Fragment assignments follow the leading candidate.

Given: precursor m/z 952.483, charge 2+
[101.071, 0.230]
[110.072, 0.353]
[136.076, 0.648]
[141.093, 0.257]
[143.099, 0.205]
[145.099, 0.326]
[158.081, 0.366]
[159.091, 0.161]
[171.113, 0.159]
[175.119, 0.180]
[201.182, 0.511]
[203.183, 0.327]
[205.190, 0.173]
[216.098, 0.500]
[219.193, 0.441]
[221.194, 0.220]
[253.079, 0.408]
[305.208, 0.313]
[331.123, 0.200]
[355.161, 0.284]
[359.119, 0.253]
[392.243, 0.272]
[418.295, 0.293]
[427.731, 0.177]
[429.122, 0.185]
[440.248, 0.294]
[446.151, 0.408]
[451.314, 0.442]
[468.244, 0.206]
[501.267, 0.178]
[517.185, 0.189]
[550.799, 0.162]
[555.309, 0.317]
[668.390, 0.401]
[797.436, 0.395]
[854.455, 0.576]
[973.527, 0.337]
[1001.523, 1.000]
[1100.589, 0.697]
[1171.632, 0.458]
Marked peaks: 101.071 = immonium Q, 136.076 = immonium Y, 171.113 = y2-H2O, 331.123 = int. SQD, 359.119 = int. QDD, 392.243 = b1, 446.151 = int. SQDD, 555.309 = b2, 668.390 = b3, 797.436 = b4, 854.455 = b5, 973.527 = a6, 1001.523 = b6, 1100.589 = b7, 1171.632 = b8
Likeliest peptide: (itraq8)-SYIEGFVASQDDVAV
Certainty: 99%
PTMs: an iTRAQ 8-plex tag on the N-terminus
Theoretical neutral mass: 1902.9518 Da
Species: Penaeus vannamei
Cleavage: one end was not made by the enzyme

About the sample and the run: Species of origin: Penaeus vannamei. Experimental condition: material: hepatopancreas; treatment: white spot syndrome virus infection; time: 12 h post infection. Digested with trypsin. The experiment used Q Exactive HF as its mass spectrometer.